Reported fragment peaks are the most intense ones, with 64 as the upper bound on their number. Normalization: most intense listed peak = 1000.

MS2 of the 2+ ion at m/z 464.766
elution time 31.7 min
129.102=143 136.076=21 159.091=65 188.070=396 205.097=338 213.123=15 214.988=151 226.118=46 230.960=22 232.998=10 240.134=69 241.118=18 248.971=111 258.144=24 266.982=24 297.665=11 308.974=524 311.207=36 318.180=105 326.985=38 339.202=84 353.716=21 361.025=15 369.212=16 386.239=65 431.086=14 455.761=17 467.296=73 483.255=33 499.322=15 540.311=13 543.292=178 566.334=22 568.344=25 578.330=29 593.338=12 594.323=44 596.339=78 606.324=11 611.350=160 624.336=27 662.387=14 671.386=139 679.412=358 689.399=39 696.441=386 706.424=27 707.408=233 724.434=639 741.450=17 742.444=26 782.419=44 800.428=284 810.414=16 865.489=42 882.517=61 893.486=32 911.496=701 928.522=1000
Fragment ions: y1 +W = 205.097; y2 +L = 318.180; y5 +PGA = 543.292; y6 +K = 671.386; y7 +E = 800.428; b2 +KE = 258.144; b3 +K = 386.239; b5 +PG = 540.311; b6 +A = 611.350; b7 +L = 724.434; y7-H2O = 782.419; b2-H2O = 240.134; b2-NH3 = 241.118; b3-NH3 = 369.212; b6-H2O = 593.338; b6-NH3 = 594.323; b6-NH3++ = 297.665; b7-H2O = 706.424; b7-NH3 = 707.408; b7-H2O++ = 353.716; a7 = 696.441; prec-H2O++ = 455.761; prec = 928.522; internal PGA = 226.118; internal PGAL = 339.202; imm(W) = 159.091
Candidate: KEKPGALW (prob. 99%)
PTMs: none; Neutral mass: 927.517 Da

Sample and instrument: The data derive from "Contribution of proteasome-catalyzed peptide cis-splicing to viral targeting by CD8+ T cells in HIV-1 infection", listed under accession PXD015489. Taxon: Homo sapiens. Experimental condition: strain: C8166; material: T cell line cells; treatment: HIV-1 IIIB infection; extract: HLA class I-bound peptides (W6/32 immunoprecipitation). The peptides under study were measured in the absence of a protease digestion step. Spectrometer: Orbitrap Fusion Lumos.